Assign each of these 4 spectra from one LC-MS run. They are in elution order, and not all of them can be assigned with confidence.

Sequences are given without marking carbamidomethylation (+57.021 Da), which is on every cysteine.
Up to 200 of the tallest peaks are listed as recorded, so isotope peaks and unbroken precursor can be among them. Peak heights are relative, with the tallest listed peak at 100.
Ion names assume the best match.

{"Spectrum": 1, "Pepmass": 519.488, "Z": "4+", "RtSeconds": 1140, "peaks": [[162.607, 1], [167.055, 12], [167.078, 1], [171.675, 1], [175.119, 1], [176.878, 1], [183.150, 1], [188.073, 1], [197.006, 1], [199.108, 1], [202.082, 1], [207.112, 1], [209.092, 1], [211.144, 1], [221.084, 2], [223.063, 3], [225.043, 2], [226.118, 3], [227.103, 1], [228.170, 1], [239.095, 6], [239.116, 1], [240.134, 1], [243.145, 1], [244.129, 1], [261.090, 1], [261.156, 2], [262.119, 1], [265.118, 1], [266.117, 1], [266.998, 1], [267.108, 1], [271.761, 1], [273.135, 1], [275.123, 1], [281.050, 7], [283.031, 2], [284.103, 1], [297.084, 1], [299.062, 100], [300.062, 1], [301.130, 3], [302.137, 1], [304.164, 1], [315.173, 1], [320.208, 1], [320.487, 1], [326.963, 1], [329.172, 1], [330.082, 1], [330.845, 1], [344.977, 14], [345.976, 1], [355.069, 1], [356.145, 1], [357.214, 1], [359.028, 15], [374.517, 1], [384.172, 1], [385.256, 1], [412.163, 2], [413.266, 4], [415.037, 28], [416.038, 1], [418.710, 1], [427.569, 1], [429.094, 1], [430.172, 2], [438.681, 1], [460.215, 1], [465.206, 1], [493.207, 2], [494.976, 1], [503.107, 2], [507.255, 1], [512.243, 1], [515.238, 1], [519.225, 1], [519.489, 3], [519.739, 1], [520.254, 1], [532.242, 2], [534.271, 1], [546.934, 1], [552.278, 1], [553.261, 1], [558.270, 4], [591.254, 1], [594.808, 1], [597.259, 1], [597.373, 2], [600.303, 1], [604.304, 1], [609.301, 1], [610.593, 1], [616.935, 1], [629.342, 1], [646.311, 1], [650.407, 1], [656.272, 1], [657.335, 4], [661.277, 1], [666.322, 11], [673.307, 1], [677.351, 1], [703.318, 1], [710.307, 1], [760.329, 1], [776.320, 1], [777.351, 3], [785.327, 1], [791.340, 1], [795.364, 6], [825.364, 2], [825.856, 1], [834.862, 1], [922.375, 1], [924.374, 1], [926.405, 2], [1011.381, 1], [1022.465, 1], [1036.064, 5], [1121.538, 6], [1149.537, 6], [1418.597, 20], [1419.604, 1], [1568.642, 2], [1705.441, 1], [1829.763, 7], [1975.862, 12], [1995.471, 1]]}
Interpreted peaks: {"261.156": "y2+ +NK", "552.278": "y5+ +GSF", "609.301": "y6+ +G", "666.322": "y7+ +G", "795.364": "y8+ +E", "926.405": "y9+ +M", "532.242": "y10++ +H", "661.277": "y12++ +EE", "1418.597": "y13+ +P", "1975.862": "y17+", "228.170": "b2+ +VK", "357.214": "b3+ +E", "657.335": "b5+ +YH", "329.172": "b5++", "1149.537": "b9+", "243.145": "y2-H2O+", "244.129": "y2-NH3+", "534.271": "y5-H2O+", "777.351": "y8-H2O+", "1829.763": "y16-H2O+", "211.144": "b2-NH3+", "825.364": "b15-H2O++", "629.342": "a5+", "1121.538": "a9+", "515.238": "prec-NH3++++", "519.489": "prec++++", "202.082": "int GGS", "356.145": "int PEE", "412.163": "int EYH-H2O", "430.172": "int EYH", "493.207": "int HPEE", "558.270": "int KEYH", "519.739": "prec++++ iso1", "1419.604": "y13+ iso1"}
Candidates:
- VKEYHPEEHMEGGGSFNK (probable)
Calculated mass: 2073.9214 Da | Share of listed intensity explained: 29% | Bond coverage: 12 of 17 | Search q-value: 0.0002 | Neutral mass: 2073.923 Da

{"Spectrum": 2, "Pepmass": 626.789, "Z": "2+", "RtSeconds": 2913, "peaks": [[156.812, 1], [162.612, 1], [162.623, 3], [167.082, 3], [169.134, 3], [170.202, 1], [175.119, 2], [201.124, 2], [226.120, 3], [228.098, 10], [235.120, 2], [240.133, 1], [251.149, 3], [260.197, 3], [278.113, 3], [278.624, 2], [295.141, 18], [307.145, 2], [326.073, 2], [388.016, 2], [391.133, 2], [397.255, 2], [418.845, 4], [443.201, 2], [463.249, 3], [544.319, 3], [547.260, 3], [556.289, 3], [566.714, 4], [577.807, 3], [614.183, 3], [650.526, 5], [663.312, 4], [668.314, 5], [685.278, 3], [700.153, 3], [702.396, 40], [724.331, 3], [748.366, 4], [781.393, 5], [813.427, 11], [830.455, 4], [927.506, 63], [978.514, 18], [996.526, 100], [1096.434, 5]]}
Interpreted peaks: {"260.197": "y2+ +LK", "397.255": "y3+ +H", "544.319": "y4+ +F", "702.396": "y6+ +SA", "830.455": "y7+ +Q", "927.506": "y8+ +P", "326.073": "b3+ +SAS[Phospho]", "813.427": "y7-NH3+", "996.526": "y9-H3PO4+", "228.098": "b3-H3PO4+", "577.807": "prec-H3PO4++", "226.120": "int PQ", "251.149": "int HL", "443.201": "int SAFH", "668.314": "int PQSAFH"}
Candidates:
- SAS[Phospho]PQSAFHLK (uncertain)
- S[Phospho]ASPQSAFHLK (uncertain)
Too few site-determining ions to place the modification firmly.
Neutral mass: 1251.563 Da

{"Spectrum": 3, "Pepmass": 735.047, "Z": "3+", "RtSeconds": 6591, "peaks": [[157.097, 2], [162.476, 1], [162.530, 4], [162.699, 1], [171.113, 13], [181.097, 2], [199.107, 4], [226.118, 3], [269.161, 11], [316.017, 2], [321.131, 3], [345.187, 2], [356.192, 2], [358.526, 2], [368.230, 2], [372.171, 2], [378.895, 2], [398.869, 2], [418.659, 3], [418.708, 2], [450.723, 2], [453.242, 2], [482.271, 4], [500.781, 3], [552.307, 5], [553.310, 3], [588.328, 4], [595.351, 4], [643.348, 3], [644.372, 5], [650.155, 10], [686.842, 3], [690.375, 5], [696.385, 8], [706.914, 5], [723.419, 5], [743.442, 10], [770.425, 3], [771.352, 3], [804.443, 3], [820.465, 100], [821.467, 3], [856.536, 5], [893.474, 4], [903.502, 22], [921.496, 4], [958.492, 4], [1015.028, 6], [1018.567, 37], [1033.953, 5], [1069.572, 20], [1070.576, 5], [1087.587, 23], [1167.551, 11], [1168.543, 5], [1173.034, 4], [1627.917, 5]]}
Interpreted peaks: {"269.161": "y2+ +HL", "368.230": "y3+ +V", "482.271": "y4+ +N", "595.351": "y5+ +I", "723.419": "y6+ +Q", "820.465": "y7+ +P", "1018.567": "y9+ +PT", "171.113": "b2+ +GI", "903.502": "b9-H3PO4+", "500.781": "b10-H3PO4++", "1087.587": "b11-H3PO4+", "1167.551": "b11-H2O+", "643.348": "b13-H3PO4++", "181.097": "int PT-H2O", "199.107": "int PT", "226.118": "int PQ", "356.192": "int QIN", "453.242": "int PQIN", "821.467": "y7+ iso1"}
Candidates:
- GIEPRPALS[Phospho]PSPTPQINVHL (secure)
Calculated mass: 2202.1198 Da | Share of listed intensity explained: 61% | Bond coverage: 8 of 19 | Neutral mass: 2202.119 Da

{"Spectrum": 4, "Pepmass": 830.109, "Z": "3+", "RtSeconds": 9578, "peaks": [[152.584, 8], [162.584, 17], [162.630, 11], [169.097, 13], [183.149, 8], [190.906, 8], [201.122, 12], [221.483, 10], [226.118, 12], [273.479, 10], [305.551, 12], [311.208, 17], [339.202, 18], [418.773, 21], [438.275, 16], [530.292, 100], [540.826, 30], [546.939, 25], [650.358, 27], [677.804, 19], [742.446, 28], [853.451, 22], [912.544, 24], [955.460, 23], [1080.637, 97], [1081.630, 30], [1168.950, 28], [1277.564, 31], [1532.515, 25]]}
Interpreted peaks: {"530.292": "y5+", "742.446": "y7+ +IV", "912.544": "y9+ +GI", "1080.637": "y11+ +PA", "540.826": "y11++", "1277.564": "b11-H2O+", "169.097": "int PA", "201.122": "int SI", "226.118": "int PAG", "339.202": "int IPAG"}
Candidates:
- FKPLS[Phospho]PPMVMSIPAGIIVPAQSK (uncertain)
Neutral mass: 2487.305 Da

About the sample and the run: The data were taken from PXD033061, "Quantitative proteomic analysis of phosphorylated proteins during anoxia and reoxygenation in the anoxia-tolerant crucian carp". The origin of the sample is Carassius carassius. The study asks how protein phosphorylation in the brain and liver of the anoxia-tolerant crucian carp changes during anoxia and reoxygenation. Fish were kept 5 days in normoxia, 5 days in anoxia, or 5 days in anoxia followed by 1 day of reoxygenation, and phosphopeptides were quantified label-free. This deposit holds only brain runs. The sample: material: brain; extract: phosphopeptides (TiO2 enrichment). Protein digestion was performed with trypsin. The mass spectrometer used for acquisition was Q Exactive.